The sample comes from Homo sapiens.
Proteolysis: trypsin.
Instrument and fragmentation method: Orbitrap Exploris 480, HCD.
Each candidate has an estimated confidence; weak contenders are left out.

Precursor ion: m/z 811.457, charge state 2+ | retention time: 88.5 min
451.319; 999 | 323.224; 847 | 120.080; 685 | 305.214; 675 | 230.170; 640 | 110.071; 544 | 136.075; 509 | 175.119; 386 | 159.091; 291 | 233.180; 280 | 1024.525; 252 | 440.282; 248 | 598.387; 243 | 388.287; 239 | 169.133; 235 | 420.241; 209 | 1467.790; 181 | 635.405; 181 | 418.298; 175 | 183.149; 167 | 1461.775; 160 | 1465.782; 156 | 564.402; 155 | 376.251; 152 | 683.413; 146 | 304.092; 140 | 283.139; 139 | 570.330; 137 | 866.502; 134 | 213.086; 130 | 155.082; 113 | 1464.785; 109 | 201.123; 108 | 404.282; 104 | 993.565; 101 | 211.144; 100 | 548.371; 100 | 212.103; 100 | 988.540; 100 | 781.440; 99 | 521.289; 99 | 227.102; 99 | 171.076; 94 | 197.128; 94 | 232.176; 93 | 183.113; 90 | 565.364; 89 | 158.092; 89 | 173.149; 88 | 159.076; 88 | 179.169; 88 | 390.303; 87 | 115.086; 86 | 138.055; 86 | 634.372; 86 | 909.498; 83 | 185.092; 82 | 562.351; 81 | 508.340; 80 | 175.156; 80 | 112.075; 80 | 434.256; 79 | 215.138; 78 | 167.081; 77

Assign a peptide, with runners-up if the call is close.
{"(tmtpro)-DTLFQDFK(tmtpro)": "99%"}

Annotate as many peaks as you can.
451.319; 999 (y1) | 323.224; 847 (?) | 120.080; 685 (F immonium) | 305.214; 675 (tag ion) | 230.170; 640 (?) | 110.071; 544 (?) | 136.075; 509 (?) | 175.119; 386 (?) | 159.091; 291 (?) | 233.180; 280 (?) | 1024.525; 252 (b6) | 440.282; 248 (?) | 598.387; 243 (y2) | 388.287; 239 (?) | 169.133; 235 (?) | 420.241; 209 (b1) | 1467.790; 181 (?) | 635.405; 181 (?) | 418.298; 175 (?) | 183.149; 167 (?) | 1461.775; 160 (?) | 1465.782; 156 (?) | 564.402; 155 (?) | 376.251; 152 (?) | 683.413; 146 (?) | 304.092; 140 (?) | 283.139; 139 (?) | 570.330; 137 (?) | 866.502; 134 (?) | 213.086; 130 (?) | 155.082; 113 (?) | 1464.785; 109 (?) | 201.123; 108 (?) | 404.282; 104 (?) | 993.565; 101 (?) | 211.144; 100 (?) | 548.371; 100 (?) | 212.103; 100 (?) | 988.540; 100 (y5) | 781.440; 99 (b4) | 521.289; 99 (b2) | 227.102; 99 (?) | 171.076; 94 (?) | 197.128; 94 (?) | 232.176; 93 (?) | 183.113; 90 (?) | 565.364; 89 (?) | 158.092; 89 (?) | 173.149; 88 (?) | 159.076; 88 (?) | 179.169; 88 (?) | 390.303; 87 (?) | 115.086; 86 (?) | 138.055; 86 (?) | 634.372; 86 (b3) | 909.498; 83 (b5) | 185.092; 82 (?) | 562.351; 81 (?) | 508.340; 80 (?) | 175.156; 80 (?) | 112.075; 80 (?) | 434.256; 79 (?) | 215.138; 78 (?) | 167.081; 77 (?)

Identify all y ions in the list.
y1, y2 and y5.